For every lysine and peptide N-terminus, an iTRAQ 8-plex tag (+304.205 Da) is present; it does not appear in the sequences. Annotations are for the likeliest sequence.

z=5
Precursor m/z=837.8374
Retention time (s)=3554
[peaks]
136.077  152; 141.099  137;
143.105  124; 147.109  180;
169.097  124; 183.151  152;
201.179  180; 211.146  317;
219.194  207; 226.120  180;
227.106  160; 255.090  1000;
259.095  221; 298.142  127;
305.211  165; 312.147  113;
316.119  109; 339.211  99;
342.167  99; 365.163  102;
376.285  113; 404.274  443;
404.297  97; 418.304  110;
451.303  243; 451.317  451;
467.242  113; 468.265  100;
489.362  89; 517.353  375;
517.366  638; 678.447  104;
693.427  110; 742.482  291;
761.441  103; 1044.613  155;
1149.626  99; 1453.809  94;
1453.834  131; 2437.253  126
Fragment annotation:
  451.317 y1
  678.447 y4
  1453.834 y10
  2437.253 y18
  404.274 b1
  517.366 b2
  742.482 b4
  376.285 a1
  489.362 a2
  136.077 immonium Y
  305.211 whole tag
Sequence: VIPQLQSALPLVGQTEFNTFEDVRDLYEGGIK, 60%
Measured neutral mass: 4184.151 Da

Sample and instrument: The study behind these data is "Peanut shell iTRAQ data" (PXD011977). Source organism: Arachis hypogaea. The enzyme used for digestion was trypsin. For these measurements the instrument was TripleTOF 5600.